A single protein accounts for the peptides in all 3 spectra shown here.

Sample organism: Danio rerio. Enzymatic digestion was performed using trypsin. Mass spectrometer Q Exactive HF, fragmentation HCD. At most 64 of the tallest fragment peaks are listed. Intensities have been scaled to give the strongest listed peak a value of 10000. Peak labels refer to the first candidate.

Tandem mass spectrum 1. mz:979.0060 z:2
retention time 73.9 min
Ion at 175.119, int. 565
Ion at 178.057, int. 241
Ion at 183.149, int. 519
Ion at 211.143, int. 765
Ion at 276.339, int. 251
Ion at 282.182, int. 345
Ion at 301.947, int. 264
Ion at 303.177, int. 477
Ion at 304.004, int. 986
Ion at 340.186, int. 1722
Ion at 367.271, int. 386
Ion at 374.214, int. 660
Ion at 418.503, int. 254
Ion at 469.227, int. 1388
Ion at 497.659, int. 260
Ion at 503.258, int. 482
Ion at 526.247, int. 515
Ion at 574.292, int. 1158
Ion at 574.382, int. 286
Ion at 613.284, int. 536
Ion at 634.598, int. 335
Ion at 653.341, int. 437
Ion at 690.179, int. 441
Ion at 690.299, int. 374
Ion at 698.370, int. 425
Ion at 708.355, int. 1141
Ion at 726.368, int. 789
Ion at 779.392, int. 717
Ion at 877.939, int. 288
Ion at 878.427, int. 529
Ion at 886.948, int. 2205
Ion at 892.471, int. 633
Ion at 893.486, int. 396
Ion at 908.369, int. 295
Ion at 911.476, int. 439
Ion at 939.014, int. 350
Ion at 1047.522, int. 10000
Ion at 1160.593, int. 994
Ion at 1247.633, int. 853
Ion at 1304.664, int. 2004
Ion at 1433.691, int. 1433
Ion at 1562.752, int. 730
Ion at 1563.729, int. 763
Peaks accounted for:
* 175.119 = y1 +R
* 303.177 = y2 +Q
* 374.214 = y3 +A
* 503.258 = y4 +E
* 574.292 = y5 +A
* 1047.522 = y9
* 1160.593 = y10 +L
* 1247.633 = y11 +S
* 1304.664 = y12 +G
* 1433.691 = y13 +E
* 1562.752 = y14 +E
* 886.948 = y16++ +PL
* 282.182 = b3 +IAP
* 653.341 = b6 +LEE
* 708.355 = y13-H2O++
* 877.939 = y16-H2O++
* 878.427 = y16-NH3++
* 779.392 = b8-H2O
* 892.471 = b9-H2O
* 183.149 = int PL-CO
* 211.143 = int PL
* 340.186 = int PLE
* 469.227 = int PLEE
* 526.247 = int PLEEG
* 613.284 = int PLEEGS
Rank 1: IAPLEEGSLPYNVAEAQR
ID confidence: firm

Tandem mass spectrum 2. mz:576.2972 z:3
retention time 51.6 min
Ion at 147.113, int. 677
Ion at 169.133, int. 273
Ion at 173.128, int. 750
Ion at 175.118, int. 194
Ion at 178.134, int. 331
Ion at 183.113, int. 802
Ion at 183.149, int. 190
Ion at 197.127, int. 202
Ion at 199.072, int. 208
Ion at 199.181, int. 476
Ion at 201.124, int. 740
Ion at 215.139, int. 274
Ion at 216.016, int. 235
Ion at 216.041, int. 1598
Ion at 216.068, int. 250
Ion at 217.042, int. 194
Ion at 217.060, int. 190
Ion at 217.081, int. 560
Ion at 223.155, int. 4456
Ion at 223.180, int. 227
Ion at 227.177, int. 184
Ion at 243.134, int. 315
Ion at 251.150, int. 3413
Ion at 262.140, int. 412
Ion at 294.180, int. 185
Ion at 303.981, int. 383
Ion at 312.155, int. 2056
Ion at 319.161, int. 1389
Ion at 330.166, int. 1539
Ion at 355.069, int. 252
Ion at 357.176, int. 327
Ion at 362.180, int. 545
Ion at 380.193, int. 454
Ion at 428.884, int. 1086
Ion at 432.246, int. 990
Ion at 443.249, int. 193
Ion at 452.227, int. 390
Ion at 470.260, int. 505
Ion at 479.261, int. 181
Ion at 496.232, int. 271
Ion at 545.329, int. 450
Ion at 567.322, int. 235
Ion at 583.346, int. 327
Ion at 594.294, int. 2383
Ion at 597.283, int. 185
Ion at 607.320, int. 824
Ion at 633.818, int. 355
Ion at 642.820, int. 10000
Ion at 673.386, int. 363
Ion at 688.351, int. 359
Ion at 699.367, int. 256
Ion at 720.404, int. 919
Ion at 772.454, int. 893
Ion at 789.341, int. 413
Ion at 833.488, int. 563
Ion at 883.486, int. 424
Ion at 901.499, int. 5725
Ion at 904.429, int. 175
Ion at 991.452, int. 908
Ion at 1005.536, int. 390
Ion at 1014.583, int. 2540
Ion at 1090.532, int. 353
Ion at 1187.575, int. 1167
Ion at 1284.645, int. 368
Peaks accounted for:
* 175.118 = y1 +R
* 452.227 = y4 +GGY
* 688.351 = y6 +HV
* 904.429 = y8 +SE
* 991.452 = y9 +S
* 496.232 = y9++
* 1090.532 = y10 +V
* 1187.575 = y11 +P
* 594.294 = y11++
* 1284.645 = y12 +P
* 642.820 = y12++
* 699.367 = y13++ +L
* 201.124 = b2 +IS
* 330.166 = b3 +E
* 443.249 = b4 +L
* 633.818 = y12-H2O++
* 183.113 = b2-H2O
* 312.155 = b3-H2O
* 173.128 = a2
* 294.180 = int PPV
* 597.283 = int PPVSSE
Rank 1: ISELPPVSSEHVGGYR
ID confidence: firm
Another precursor seems to contribute: HIEVQILGDK [z=2] - y1 147.113, b2 251.150, y2 262.140, y3 319.161, b3 380.193, y4 432.246, b4 479.261, y5 545.329, b5 607.320, y6 673.386, b6 720.404, y7 772.454, b7 833.488, y8 901.499, b9 1005.536, y9 1014.583

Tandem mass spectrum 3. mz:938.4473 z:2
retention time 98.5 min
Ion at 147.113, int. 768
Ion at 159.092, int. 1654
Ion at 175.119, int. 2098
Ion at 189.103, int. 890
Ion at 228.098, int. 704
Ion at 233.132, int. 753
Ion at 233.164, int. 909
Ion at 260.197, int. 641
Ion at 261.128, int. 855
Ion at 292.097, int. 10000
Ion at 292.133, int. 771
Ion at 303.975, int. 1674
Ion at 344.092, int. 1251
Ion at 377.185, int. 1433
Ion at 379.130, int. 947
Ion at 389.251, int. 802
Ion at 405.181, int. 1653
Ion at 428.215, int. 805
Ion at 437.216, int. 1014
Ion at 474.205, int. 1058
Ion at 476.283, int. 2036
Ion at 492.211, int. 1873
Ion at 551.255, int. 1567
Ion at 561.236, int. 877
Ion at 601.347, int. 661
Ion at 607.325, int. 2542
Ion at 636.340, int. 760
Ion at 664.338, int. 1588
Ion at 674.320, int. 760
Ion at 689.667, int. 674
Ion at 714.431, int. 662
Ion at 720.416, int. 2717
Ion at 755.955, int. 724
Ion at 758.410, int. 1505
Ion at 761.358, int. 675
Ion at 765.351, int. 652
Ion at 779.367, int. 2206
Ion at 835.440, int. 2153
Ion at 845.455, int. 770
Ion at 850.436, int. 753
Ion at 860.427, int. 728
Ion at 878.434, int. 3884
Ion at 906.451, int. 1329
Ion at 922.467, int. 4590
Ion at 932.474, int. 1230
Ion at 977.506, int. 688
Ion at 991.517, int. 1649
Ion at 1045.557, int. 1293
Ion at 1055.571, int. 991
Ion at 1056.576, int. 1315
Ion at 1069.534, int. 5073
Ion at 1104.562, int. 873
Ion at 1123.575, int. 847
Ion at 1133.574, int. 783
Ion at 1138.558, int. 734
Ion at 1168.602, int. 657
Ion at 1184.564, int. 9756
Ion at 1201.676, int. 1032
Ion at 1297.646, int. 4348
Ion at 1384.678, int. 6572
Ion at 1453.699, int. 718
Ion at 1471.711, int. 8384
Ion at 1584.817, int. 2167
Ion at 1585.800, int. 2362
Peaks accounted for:
* 175.119 = y1 +R
* 389.251 = y3 +TI
* 476.283 = y4 +S
* 607.325 = y5 +M
* 835.440 = y7 +DI
* 922.467 = y8 +S
* 1069.534 = y9 +F
* 1184.564 = y10 +D
* 1297.646 = y11 +L
* 1384.678 = y12 +S
* 1471.711 = y13 +S
* 292.097 = b3 +SGM[Oxidation]
* 405.181 = b4 +I
* 492.211 = b5 +S
* 1453.699 = y13-H2O
* 228.098 = b3-CH4SO
* 428.215 = b5-CH4SO
* 474.205 = b5-H2O
* 561.236 = b6-H2O
* 674.320 = b7-H2O
* 377.185 = a4
* 906.451 = prec-CH4SO++
* 233.132 = int M[Oxidation]I-CO
* 261.128 = int M[Oxidation]I
Rank 1: SGM[Oxidation]ISSLDFSDIMSTIR
ID confidence: firm

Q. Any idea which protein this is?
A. Calcium-binding mitochondrial carrier protein Aralar1 (slc25a12, Q6PFM3).

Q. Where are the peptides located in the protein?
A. SGMISSLDFSDIMSTIR (175-191), IAPLEEGSLPYNVAEAQR (293-310), ISELPPVSSEHVGGYR (627-642).

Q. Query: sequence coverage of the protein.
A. Sequence coverage is 7% (51 of 682 residues).